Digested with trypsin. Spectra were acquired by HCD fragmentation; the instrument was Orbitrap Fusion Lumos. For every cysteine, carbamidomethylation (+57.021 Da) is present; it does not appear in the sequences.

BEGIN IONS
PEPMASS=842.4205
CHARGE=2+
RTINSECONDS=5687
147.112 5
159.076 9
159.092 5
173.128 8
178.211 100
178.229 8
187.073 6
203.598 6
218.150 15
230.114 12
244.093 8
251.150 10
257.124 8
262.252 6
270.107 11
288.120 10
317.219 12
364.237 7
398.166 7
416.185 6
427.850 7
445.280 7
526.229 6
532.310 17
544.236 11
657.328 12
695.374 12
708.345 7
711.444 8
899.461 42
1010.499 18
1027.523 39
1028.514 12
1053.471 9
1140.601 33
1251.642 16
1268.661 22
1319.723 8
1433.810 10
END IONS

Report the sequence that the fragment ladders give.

The uncharged mass of the precursor at m/z 842.4205 (2+) is 1682.826 Da.

From the C-terminus, the y series, with water plus one proton (19.018) as its origin:
y1 147.112: +128.094 = K
y2 218.150: +71.038 = A
y3 317.219: +99.069 = V
y4 445.280: +128.061 = Q
y5 532.310: +87.030 = S
y6 695.374: +163.064 = Y
y8 899.461: +204.087 = possibly F + G
y9 1027.523: +128.062 = Q
y10 1140.601: +113.078 = L/I
y11 1268.661: +128.060 = Q
Last y ion to whole peptide (MH+): 415.17 = an unread stretch

b ladder, read from the N-terminal end, beginning with a proton (1.007):
b? 187.073: +186.066 = possibly W, or A + D, or E + G
b? 288.120: +101.047 = T
b? 416.185: +128.065 = Q
b? 544.236: +128.051 = Q
b? 657.328: +113.092 = L/I

These singly charged ions give only part of the sequence: [gap 186.066]TQQLQ[gap 204.087]YSQVAK. Each L may be isoleucine.

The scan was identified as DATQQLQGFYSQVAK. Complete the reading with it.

- DA: calculated 186.064, observed 186.066
- GF: calculated 204.090, observed 204.087
The peptide's calculated mass is 1682.826 Da.

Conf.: confident
Marked peaks:
y1 147.112
a2 159.076
b2 187.073
y2 218.150
int TQ 230.114
int QQ 257.124
b3-H2O 270.107
b3 288.120
y3 317.219
b4-H2O 398.166
b4 416.185
y4 445.280
b5-H2O 526.229
y5 532.310
b5 544.236
b6 657.328
y6 695.374
y8 899.461
y9-NH3 1010.499
y9 1027.523
y10 1140.601
y11-NH3 1251.642
y11 1268.661